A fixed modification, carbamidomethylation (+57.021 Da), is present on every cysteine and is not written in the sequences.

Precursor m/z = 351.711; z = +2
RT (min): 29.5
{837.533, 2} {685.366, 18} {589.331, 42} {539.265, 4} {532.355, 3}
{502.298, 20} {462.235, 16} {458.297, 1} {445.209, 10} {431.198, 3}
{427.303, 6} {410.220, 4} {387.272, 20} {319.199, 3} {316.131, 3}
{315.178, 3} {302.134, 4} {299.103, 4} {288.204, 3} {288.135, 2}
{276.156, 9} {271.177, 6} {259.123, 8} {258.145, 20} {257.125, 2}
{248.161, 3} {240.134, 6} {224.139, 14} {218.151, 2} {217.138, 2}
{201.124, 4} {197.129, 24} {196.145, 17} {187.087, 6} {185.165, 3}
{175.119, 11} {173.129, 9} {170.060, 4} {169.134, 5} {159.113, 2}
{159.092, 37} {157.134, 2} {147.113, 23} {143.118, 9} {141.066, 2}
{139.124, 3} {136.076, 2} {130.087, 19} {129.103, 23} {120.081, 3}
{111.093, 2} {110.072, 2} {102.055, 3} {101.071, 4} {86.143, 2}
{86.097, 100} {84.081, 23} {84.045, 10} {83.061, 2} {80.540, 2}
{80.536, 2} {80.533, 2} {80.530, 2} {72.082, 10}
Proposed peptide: ISGNIAK 0.90
Modifications: none; Molecular formula: C30H55N9O10; Monoisotopic mass: 701.4072 Da; Explained intensity: 47%; Backbone bonds with an ion: 5 of 6; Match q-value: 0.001; From protein: Sulfite exporter TauE/SafE/copper chaperone CopZ (HNP76_002148, A0A7W8GAH1); Protein positions: 36-42; Measured neutral mass: 701.407 Da; Order not fixed by the main ion series: N4-I5
Identified fragments:
84.081	imm K-17
86.097	imm L/I
129.103	y1-18
130.087	y1-17
147.113	y1
173.129	a2
201.124	b2
218.151	y2
240.134	b3-18
258.145	b3
502.298	y5
589.331	y6

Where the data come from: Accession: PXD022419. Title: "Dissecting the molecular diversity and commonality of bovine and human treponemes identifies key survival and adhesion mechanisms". The sample: organism: Treponema phagedenis; material: cell pellet. enzyme=trypsin. MS/MS acquired on Q Exactive.